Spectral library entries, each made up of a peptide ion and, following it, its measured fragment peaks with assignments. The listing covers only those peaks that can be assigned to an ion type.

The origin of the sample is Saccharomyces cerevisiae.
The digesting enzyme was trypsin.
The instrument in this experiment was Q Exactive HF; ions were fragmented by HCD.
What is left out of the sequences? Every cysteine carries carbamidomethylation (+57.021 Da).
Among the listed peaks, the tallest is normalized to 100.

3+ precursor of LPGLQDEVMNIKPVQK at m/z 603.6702
- 129.103 (94) (y1-H2O+)
- 130.087 (34) (y1-NH3+)
- 147.113 (53) (y1+)
- 183.150 (37) (a2+)
- 211.144 (29) (b2+)
- 258.145 (20) (y2-NH3+)
- 268.166 (20) (b3+)
- 325.189 (19) (int PVQ)
- 471.295 (94) (y4+)
- 511.254 (19) (int PGLQD)
- 565.976 (100) (y15+++)
- 599.388 (51) (y5+)
- 753.382 (23) (b7+)
- 799.934 (25) (y14++)
- 826.519 (30) (y7+)
- 852.440 (25) (b8+)
- 957.557 (33) (y8+)
- 1097.532 (20) (b10+)
ID confidence: secure, 99%

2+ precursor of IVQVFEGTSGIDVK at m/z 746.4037
- 101.071 (33) (Imm-Q)
- 120.081 (100) (Imm-F)
- 129.102 (34) (y1-H2O+)
- 147.113 (23) (y1+)
- 185.165 (44) (a2+)
- 213.160 (29) (b2+)
- 246.181 (20) (y2+)
- 341.218 (59) (b3+)
- 361.208 (14) (y3+)
- 776.416 (25) (y8+)
- 905.460 (15) (y9+)
- 1052.527 (35) (y10+)
- 1151.596 (15) (y11+)
ID confidence: secure, 99%

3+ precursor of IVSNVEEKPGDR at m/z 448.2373
- 102.056 (13) (Imm-E)
- 175.119 (40) (y1+)
- 185.165 (100) (a2+)
- 202.082 (77) (int SN)
- 213.160 (21) (b2+)
- 229.118 (9) (int VE)
- 283.140 (7) (int VSN-H2O)
- 301.151 (26) (int VSN)
- 406.699 (14) (y7-H2O++)
- 427.193 (8) (y4-NH3+)
- 430.194 (10) (int SNVE)
- 444.220 (97) (y4+)
- 465.239 (24) (y8++)
- 522.261 (12) (y9++)
- 557.266 (9) (y10-NH3++)
- 565.776 (60) (y10++)
- 572.317 (30) (y5+)
- 615.311 (17) (y11++)
- 683.343 (8) (y6-H2O+)
- 701.357 (45) (y6+)
- 812.391 (12) (y7-H2O+)
- 830.401 (68) (y7+)
- 929.468 (22) (y8+)
ID confidence: secure, 99%